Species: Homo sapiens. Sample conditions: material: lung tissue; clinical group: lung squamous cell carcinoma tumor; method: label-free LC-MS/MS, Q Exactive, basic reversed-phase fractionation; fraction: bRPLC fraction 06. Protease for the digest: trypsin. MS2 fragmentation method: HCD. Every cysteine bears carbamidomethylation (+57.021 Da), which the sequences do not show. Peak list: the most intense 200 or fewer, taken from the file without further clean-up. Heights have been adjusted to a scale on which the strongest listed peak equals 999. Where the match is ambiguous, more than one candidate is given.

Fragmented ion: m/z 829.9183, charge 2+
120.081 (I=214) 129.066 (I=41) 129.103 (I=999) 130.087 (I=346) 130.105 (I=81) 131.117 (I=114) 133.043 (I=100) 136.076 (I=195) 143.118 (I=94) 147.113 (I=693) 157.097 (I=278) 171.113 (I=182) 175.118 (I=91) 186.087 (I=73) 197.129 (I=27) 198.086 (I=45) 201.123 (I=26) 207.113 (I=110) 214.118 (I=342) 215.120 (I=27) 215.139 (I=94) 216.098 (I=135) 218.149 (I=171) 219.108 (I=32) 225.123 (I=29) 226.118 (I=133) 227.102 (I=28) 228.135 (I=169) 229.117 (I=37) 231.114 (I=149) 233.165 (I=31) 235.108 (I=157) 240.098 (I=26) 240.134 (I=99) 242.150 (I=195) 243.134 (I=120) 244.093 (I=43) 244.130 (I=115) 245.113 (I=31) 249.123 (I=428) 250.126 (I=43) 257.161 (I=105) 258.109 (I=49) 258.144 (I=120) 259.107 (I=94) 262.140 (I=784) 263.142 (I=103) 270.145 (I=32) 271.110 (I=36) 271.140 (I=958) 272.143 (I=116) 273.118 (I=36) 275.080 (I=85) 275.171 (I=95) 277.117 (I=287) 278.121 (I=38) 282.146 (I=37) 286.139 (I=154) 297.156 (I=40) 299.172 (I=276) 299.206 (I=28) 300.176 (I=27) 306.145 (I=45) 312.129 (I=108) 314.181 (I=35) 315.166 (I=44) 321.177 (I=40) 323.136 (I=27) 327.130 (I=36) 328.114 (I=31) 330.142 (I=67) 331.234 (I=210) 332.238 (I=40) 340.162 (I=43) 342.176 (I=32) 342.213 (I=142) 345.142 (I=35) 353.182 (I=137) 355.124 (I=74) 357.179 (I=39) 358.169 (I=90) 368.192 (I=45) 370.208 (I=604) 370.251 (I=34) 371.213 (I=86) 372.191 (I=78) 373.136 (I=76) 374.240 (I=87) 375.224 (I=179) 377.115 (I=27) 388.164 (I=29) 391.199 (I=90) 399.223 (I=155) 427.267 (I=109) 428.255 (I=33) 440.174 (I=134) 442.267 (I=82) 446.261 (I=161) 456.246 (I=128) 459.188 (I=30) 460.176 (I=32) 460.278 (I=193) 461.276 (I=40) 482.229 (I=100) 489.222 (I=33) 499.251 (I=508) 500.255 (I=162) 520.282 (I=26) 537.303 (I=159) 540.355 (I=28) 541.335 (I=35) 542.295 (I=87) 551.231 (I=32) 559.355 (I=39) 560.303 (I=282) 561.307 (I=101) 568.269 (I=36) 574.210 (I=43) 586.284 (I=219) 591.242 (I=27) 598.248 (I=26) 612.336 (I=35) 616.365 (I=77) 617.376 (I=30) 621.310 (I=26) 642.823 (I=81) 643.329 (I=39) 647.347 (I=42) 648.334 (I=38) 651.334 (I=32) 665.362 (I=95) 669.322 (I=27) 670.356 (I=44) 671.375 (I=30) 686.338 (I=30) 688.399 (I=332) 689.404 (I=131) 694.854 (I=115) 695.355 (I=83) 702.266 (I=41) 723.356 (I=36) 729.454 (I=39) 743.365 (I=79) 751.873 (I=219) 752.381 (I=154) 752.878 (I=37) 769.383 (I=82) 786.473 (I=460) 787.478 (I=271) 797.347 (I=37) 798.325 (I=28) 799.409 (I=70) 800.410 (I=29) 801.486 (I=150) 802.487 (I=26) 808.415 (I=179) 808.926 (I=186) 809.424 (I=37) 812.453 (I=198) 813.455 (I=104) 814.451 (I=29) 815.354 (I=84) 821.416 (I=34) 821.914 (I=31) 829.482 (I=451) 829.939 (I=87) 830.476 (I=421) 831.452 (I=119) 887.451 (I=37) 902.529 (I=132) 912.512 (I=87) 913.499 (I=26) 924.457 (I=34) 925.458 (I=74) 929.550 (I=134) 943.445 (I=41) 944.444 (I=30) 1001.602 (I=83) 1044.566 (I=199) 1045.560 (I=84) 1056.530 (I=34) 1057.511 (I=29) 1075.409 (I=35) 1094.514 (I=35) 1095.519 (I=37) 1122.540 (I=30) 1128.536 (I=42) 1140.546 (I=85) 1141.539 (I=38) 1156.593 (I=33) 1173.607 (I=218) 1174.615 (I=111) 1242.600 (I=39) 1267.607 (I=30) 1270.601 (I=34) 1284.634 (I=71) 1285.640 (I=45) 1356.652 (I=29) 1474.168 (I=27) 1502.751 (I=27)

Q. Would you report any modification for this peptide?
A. Yes - carbamylation on the N-terminus.

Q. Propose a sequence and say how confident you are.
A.
1. (+43.01)-LGGSQEDQIKNAIDK (prob. 0.99)

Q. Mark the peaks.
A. 147.113 y1; 262.140 y2; 375.224 y3; 446.261 y4; 560.303 y5; 688.399 y6; 801.486 y7; 929.550 y8; 1044.566 y9; 1173.607 y10; 651.334 y11(2+); 694.854 y12(2+); 1502.751 y14; 751.873 y14(2+); 157.097 b1; 214.118 b2; 271.140 b3; 358.169 b4; 130.087 y1-NH3; 244.130 y2-H2O; 245.113 y2-NH3; 428.255 y4-H2O; 542.295 y5-H2O; 671.375 y6-NH3; 912.512 y8-NH3; 1156.593 y10-NH3; 686.338 y12-NH3(2+); 743.365 y14-NH3(2+); 340.162 b4-H2O; 598.248 b6-NH3; 129.103 a1; 821.416 prec-NH3(2+); 186.087 internal NA; 198.086 internal SQ-H2O; 201.123 internal ID-CO; 216.098 internal SQ; 229.117 internal ID; 240.098 internal QE-H2O; 242.150 internal QI; 244.093 internal DQ; 258.109 internal QE; 273.118 internal GSQ; 299.172 internal NAI; 314.181 internal KNA; 327.130 internal SQE-H2O; 330.142 internal GGSQ; 345.142 internal SQE; 355.124 internal QED-H2O; 357.179 internal DQI; 373.136 internal QED; 427.267 internal IKNA; 130.105 a1 iso1; 215.120 b2 iso1; 263.142 y2 iso1; 272.143 b3 iso1; 300.176 internal NAI iso1; 561.307 y5 iso1; 689.404 y6 iso1; 695.355 y12(2+) iso1; 752.381 y14(2+) iso1; 752.878 y14(2+) iso2; 802.487 y7 iso1; 821.914 prec-NH3(2+) iso1; 1174.615 y10 iso1

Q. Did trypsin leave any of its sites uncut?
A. Missed cleavage count: 1; located after K10.